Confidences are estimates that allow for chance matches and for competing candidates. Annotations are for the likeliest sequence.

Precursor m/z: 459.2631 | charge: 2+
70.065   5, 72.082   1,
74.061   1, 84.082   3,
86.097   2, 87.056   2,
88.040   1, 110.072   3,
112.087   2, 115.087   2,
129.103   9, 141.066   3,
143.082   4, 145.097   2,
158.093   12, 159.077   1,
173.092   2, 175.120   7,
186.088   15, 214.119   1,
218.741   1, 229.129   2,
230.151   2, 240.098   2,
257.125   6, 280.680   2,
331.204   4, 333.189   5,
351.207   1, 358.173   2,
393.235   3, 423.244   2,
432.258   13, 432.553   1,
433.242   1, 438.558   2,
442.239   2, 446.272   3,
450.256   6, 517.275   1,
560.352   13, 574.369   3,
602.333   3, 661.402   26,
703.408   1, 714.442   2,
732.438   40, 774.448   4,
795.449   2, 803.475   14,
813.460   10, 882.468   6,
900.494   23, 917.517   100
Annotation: imm(V) at 72.082; imm(T) at 74.061; imm(K-NH3) at 84.082; a1 at 87.056; imm(R-NH3) at 112.087; int AA-CO at 115.087; int AS-H2O at 141.066; int AA at 143.082; int AT-CO at 145.097; a2 at 158.093; int AS at 159.077; int AT at 173.092; y1 at 175.120; b2 at 186.088; a3 at 229.129; int TK at 230.151; b3-NH3 at 240.098; b3 at 257.125; y5++ at 280.680; y6++ at 331.204; y3 at 333.189; b4 at 358.173; y8-H2O++ at 393.235; y4 at 432.258; precursor-H2O++ at 450.256; y5 at 560.352; y6 at 661.402; y7 at 732.438; y8 at 803.475; precursor at 917.517
Sequence: NAATKVASR
Match probability: 0.99
Mods: none | Monoisotopic mass: 916.5090 Da | Matched intensity: 77% | Bonds covered: 7 of 8 | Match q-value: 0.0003 | Species: Homo sapiens

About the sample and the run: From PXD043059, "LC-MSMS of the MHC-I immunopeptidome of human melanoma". The sample was prepared from Homo sapiens. The peptides were analyzed without enzymatic digestion. For these measurements the instrument was orbitrap.